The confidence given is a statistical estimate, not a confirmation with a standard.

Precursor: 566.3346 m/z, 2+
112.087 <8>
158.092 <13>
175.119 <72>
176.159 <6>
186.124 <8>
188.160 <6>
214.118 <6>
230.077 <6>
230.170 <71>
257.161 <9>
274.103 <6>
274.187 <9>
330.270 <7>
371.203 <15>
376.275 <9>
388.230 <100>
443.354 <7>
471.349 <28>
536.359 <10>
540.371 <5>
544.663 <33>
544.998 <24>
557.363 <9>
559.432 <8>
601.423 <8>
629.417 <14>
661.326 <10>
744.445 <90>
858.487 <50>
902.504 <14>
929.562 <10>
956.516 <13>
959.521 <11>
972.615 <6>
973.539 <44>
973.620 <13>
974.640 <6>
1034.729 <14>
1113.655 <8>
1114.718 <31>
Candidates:
- [TMT6plex]-KLSADNVR	tentative, 40%
- K[TMT6plex]LSADNVR	speculative, 10%
Peak identities for the leading candidate:
175.119,y1
274.187,y2
388.230,y3
661.326,y6
471.349,b2
629.417,b4
744.445,b5
858.487,b6
158.092,y1-NH3
257.161,y2-NH3
371.203,y3-NH3
540.371,b3-H2O
330.270,a1
443.354,a2
601.423,a4
186.124,internal-NV-CO
214.118,internal-NV
230.077,internal-DN
274.103,internal-SAD
112.087,Imm-R-NH3
230.170,whole tag

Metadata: Sample origin: Staphylococcus aureus. Cells or lysate treated with ticagrelor doses, heated across a temperature range; soluble protein collected, processed by modified SP3, trypsin-digested, TMT-labelled, analysed by shotgun LC-MS/MS on a Q Exactive Orbitrap. Experimental condition: tmt mix: ticagrelor doses and temperatures (2D thermal proteome profiling). enzyme=trypsin. What were the spectra measured on? Q Exactive.